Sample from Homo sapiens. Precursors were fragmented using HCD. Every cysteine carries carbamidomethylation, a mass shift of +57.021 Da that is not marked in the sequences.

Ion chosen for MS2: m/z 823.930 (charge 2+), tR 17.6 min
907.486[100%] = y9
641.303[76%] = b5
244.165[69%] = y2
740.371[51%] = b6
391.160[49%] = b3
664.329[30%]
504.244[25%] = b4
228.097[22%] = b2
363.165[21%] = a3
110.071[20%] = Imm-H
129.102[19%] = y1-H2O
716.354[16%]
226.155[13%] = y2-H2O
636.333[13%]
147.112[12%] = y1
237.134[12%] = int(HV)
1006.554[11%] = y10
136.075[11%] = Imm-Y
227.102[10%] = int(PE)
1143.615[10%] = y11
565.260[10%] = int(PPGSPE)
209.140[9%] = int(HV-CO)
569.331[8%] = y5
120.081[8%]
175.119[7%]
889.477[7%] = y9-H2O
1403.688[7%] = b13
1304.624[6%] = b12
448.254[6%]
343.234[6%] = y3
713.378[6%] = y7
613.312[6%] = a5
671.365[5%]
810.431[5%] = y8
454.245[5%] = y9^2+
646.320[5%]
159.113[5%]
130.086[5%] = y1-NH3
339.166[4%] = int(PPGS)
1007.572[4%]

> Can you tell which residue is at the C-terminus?
Lysine (K)

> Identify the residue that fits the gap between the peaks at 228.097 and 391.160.
The spacing comes out at 163.063. That corresponds to tyrosine (Y), residue mass 163.063.

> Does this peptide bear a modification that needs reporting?
Yes. To report: acetylation on the N-terminus.

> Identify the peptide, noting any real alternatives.
(+42.01)-ANYIHVPPGSPEVPK [very high, 99%]